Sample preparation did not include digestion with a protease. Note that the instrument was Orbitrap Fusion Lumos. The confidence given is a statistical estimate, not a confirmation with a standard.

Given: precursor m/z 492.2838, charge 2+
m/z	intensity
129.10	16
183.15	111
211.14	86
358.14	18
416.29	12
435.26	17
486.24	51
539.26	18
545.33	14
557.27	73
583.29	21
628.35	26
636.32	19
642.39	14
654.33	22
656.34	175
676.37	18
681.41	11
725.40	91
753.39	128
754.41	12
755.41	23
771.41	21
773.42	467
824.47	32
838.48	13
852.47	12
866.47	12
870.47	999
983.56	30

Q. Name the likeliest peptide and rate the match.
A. IPPMEKAVV
Confidence in the match: very high

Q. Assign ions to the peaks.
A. 416.29: y4 | 545.33: y5 | 676.37: y6 | 773.42: y7 | 870.47: y8 | 211.14: b2 | 866.47: b8 | 755.41: y7-H2O | 852.47: y8-H2O | 183.15: a2 | 838.48: a8 | 983.56: prec | 358.14: int PME | 486.24: int PMEK | 557.27: int PMEKA | 583.29: int PPMEK | 654.33: int PPMEKA | 656.34: int PMEKAV

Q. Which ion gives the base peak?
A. The peak at m/z 870.47 is the ion y8, which here means the last 8 residues (PPMEKAVV), charge 1+.